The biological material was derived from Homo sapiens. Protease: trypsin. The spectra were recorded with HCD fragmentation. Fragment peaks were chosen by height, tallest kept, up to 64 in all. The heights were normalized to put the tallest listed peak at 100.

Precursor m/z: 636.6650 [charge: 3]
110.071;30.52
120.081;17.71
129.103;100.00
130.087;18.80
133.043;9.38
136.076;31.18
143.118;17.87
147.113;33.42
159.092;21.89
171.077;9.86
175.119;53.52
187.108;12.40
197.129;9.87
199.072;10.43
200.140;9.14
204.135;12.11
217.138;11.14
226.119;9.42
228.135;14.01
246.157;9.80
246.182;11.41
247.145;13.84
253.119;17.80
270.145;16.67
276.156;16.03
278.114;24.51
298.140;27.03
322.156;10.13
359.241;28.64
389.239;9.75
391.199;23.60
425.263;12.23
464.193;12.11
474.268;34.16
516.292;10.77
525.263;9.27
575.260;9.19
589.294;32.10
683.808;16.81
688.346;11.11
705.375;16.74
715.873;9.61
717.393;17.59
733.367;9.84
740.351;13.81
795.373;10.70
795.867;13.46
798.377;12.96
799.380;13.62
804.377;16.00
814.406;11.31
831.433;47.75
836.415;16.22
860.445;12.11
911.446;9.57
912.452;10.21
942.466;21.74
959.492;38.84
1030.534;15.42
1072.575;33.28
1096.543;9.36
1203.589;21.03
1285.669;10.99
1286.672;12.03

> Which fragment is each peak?
175.119: y1
246.157: y2
359.241: y3
474.268: y4
589.294: y5
717.393: y6
831.433: y7
959.492: y8
1072.575: y9
715.873: y12(2+)
705.375: b5
836.415: b6
814.406: y7-NH3
942.466: y8-NH3
575.260: b4-NH3
688.346: b5-NH3
391.199: YNL internal
464.193: WYN internal
136.076: Y immonium
159.092: W immonium

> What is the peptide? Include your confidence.
KWYNLMIQNKDDLAR (near certain)